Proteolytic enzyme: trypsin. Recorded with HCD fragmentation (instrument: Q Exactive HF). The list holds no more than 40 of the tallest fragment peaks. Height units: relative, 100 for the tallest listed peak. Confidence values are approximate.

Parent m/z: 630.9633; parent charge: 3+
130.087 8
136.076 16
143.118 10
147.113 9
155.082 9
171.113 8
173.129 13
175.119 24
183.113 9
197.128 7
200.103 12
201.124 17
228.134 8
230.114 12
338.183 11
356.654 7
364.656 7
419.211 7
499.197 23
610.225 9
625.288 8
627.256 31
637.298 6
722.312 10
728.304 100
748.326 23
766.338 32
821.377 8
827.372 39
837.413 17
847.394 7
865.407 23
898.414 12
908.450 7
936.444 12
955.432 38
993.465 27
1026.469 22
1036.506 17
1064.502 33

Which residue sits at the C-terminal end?
It is arginine (R).

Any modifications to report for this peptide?
Yes, the peptide is modified: deamidation on Q13 and carbamidomethylation on C14.

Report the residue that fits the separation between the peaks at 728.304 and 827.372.
The distance between the peaks is 99.068, which fits the residue mass of valine (V), 99.068.

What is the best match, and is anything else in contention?
EYRDTTVAGAVTQ[Deamidated]C[Carbamidomethyl]YR (0.85); or something unlisted (0.15)

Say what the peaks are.
136.076 (immonium Y); 143.118 (internal-VA-CO); 171.113 (internal-VA); 173.129 (internal-TV-CO); 175.119 (y1); 183.113 (internal-TV-H2O); 200.103 (internal-AGA); 201.124 (internal-TV); 228.134 (internal-VAG); 338.183 (y2); 364.656 (y5(2+)); 610.225 (y4-NH3); 625.288 (precursor-NH3(3+)); 627.256 (y4); 728.304 (y5); 748.326 (b6-H2O); 766.338 (b6); 827.372 (y6); 837.413 (a7); 847.394 (b7-H2O); 865.407 (b7); 898.414 (y7); 908.450 (a8); 936.444 (b8); 955.432 (y8); 993.465 (b9); 1026.469 (y9); 1036.506 (a10); 1064.502 (b10)

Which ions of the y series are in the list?
y1, y2, y4, y5, y6, y7, y8 and y9.